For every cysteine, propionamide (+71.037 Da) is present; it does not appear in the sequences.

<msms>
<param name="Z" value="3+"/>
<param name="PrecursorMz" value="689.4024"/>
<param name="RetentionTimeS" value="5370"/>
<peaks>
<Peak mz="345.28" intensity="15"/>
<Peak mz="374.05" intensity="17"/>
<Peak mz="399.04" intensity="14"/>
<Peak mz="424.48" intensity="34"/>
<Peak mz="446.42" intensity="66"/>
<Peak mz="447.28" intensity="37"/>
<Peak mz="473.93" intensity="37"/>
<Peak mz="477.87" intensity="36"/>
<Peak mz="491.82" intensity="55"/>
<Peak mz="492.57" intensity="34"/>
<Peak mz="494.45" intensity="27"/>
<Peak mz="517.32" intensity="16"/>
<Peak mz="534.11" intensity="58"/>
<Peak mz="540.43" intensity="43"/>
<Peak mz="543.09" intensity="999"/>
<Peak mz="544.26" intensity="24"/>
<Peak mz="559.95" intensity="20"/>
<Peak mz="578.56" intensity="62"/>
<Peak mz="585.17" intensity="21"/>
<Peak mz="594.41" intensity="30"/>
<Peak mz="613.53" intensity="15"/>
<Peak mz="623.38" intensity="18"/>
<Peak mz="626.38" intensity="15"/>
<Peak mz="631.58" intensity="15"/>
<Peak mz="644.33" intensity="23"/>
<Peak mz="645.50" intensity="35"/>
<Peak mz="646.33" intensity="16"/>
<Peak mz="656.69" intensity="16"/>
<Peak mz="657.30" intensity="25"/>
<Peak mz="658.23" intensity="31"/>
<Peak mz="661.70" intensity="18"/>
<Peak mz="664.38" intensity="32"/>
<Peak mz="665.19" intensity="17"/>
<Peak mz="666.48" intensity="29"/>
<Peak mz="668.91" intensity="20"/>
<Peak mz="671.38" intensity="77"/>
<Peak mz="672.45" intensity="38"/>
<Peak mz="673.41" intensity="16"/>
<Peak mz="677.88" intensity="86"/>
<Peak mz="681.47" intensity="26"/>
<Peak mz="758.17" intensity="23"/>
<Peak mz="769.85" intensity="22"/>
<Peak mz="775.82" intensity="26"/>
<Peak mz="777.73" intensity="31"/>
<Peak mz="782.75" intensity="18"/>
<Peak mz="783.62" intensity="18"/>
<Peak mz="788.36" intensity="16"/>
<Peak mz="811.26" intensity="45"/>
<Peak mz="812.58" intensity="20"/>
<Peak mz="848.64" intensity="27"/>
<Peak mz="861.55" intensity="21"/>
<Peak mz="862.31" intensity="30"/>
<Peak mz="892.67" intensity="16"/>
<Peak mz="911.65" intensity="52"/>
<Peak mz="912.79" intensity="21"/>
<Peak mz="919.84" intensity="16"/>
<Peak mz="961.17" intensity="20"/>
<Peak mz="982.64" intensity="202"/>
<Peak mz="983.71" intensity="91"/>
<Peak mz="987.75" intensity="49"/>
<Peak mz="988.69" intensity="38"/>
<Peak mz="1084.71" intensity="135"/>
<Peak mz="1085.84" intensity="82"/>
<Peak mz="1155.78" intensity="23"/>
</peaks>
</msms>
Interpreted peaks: 446.42 (y4), 987.75 (y9), 494.45 (y9(2+)), 1084.71 (y10 +P), 543.09 (y10(2+)), 1155.78 (y11 +A), 578.56 (y11(2+)), 681.47 (b7), 911.65 (b9 +TE), 982.64 (b10 +A), 540.43 (b11(2+) +P), 645.50 (b13(2+) +PI), 811.26 (b16(2+) +IFA), 912.79 (b9 M+1), 983.71 (b10 M+1), 988.69 (y9 M+1), 1085.84 (y10 M+1)
Ranking:
#1 GLKPVVSTEAPPIIFATPTK 0.99
PTMs: none; Formula: C97H160N22O27; Precursor mass error: +1.5 ppm; Intensity explained: 61%; Cleavages seen: 6 of 19; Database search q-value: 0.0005; Taxon: Homo sapiens; Observed mass: 2065.185 Da; Residues the ladder does not order: G1-S7, T8-E9, P12-I13, I14-A16, T17-K20

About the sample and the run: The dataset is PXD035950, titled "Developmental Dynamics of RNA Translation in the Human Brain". The biological material was derived from Homo sapiens. The study maps translation in the developing human brain by ribosome profiling and verifies newly predicted microproteins by proteomics. Size-selected, low-molecular-weight proteins from prenatal and adult cortex and from stem cell-derived neurons were analysed by label-free LC-MS/MS. Digestion protease: trypsin. Instrument: LTQ Orbitrap Velos; fragmentation: CID. MS2 resolution: low (0.5 m/z tolerance).